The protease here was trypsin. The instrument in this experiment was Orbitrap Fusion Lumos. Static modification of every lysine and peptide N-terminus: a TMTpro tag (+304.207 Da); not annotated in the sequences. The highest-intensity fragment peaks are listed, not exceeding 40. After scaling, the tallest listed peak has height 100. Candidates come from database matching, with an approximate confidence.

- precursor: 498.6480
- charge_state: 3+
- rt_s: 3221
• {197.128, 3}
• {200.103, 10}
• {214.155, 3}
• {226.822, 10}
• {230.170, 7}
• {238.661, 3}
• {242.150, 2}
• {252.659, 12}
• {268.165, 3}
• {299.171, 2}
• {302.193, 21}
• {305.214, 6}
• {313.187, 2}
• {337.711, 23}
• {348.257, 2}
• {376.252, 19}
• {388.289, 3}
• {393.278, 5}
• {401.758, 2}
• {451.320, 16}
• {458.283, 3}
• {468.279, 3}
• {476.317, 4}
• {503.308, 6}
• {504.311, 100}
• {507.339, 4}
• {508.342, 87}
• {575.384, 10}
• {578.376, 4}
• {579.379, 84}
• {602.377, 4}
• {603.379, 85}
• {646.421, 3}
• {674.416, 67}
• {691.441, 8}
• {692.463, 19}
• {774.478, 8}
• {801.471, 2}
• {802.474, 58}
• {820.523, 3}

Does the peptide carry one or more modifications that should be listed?
Negative.

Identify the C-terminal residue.
Lysine [K].

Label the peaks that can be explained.
200.103 int(AQ), 214.155 int(QI-CO), 242.150 int(QI), 299.171 int(QVA), 305.214 intact tag, 313.187 int(AQI), 348.257 a1, 376.252 b1, 451.320 y1, 476.317 a2, 504.311 b2, 508.342 y2, 575.384 a3, 579.379 y3, 603.379 b3, 646.421 a4, 674.416 b4, 692.463 y4, 774.478 a5, 802.474 b5, 820.523 y5

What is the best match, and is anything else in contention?
AQVAQIAGK
Confidence: high